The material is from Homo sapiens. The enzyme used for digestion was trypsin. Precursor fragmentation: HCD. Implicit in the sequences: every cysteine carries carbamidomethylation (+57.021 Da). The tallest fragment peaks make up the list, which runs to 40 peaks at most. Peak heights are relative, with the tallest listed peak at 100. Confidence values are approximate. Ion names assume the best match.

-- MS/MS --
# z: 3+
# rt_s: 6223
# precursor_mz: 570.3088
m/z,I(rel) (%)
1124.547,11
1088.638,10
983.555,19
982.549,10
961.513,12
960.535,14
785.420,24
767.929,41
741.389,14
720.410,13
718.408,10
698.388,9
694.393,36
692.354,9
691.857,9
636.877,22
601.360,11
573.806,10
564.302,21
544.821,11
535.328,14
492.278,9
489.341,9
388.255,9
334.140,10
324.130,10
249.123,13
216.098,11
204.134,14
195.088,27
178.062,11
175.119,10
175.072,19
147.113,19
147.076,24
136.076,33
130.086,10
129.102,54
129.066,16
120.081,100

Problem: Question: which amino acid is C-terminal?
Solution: K = lysine.

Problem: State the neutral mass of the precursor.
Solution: 1707.905 Da, calculated as (m/z − 1.00728) × 3.

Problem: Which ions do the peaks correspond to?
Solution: F immonium 120.08, y1-H2O 129.10, y1-NH3 130.09, a2 147.08, y1 147.11, b2 175.07, internal-FDA 334.14, y4 489.34, y9²⁺ 544.82, precursor-H2O³⁺ 564.30, y10²⁺ 601.36, y11²⁺ 636.88, y12²⁺ 694.39, y6 718.41, y13²⁺ 767.93, y8 960.54, y9 1088.64

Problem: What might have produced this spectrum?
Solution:
* SSFDALKELNDTLKK (firm)